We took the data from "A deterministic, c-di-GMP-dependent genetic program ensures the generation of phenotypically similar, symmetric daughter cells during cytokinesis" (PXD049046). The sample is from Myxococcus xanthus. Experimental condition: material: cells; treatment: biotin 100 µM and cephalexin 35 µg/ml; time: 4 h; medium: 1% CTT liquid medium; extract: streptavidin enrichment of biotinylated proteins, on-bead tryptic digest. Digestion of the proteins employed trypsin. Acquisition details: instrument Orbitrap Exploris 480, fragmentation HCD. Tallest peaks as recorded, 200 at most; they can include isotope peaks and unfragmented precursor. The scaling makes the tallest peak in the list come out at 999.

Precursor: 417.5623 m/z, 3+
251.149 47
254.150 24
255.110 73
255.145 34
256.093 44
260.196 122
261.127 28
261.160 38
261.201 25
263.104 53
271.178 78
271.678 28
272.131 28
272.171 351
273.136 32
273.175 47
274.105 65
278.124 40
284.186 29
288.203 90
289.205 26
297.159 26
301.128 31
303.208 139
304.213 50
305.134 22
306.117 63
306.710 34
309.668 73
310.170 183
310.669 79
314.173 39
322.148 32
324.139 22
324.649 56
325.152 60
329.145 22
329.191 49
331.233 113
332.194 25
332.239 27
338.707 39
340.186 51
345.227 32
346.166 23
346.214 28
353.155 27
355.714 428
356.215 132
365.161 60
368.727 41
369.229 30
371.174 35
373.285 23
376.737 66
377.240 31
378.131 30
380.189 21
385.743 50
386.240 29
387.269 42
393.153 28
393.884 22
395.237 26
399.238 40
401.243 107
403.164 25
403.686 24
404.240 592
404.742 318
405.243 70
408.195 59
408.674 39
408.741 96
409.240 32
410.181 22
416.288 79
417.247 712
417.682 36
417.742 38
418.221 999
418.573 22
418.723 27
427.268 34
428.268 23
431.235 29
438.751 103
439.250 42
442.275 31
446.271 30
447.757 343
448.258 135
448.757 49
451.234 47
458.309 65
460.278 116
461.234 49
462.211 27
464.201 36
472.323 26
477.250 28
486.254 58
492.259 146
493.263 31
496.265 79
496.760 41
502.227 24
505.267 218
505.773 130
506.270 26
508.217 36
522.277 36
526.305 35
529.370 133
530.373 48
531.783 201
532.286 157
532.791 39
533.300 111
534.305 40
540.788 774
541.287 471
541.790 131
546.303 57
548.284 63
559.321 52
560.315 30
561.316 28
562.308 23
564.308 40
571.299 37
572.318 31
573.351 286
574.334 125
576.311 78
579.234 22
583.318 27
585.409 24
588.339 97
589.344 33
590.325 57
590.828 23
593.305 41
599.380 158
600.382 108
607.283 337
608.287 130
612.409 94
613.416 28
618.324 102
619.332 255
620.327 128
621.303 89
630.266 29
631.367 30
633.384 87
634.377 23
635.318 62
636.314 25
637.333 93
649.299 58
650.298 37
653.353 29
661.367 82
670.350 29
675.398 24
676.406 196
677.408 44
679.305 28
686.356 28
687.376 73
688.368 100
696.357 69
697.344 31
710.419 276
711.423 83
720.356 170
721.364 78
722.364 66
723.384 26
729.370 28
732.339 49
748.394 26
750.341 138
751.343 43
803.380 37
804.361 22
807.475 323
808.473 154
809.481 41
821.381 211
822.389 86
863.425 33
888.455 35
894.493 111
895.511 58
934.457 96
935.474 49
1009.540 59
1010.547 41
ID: AVADSPHLEALK
Confidence in the match: 99%
Alternative assignments: -
Calculated monoisotopic mass: 1249.6667 Da | Cleavages seen: 10 of 11 | From protein: Chaperone protein HtpG (htpG, Q1CZI7) | Residues: 445-456 | Organism: Myxococcus xanthus | Neutral mass: 1249.665 Da | Residues the ladder does not order: L11-K12
Fragment matches: 260.196 y2, 331.233 y3, 460.278 y4, 573.351 y5, 710.419 y6, 355.714 y6++, 807.475 y7, 404.240 y7++, 894.493 y8, 447.757 y8++, 1009.540 y9, 505.267 y9++, 540.788 y10++, 590.325 y11++, 393.884 y11+++, 442.275 y4-H2O, 395.237 y7-H2O++, 438.751 y8-H2O++, 496.265 y9-H2O++, 496.760 y9-NH3++, 531.783 y10-H2O++, 256.093 int. ADS-H2O, 274.105 int. ADS, 314.173 int. LEA, 322.148 int. SPH, 451.234 int. HLEA, 548.284 int. PHLEA, 661.367 int. PHLEAL, 261.201 y2 iso1, 332.239 y3 iso1, 356.215 y6++ iso1, 404.742 y7++ iso1, 405.243 y7++ iso2, 439.250 y8-H2O++ iso1, 448.258 y8++ iso1, 448.757 y8++ iso2, 505.773 y9++ iso1, 506.270 y9++ iso2, 532.286 y10-H2O++ iso1, 532.791 y10-H2O++ iso2, 541.287 y10++ iso1, 541.790 y10++ iso2, 590.828 y11++ iso1, 711.423 y6 iso1, 808.473 y7 iso1, 809.481 y7 iso2, 1010.547 y9 iso1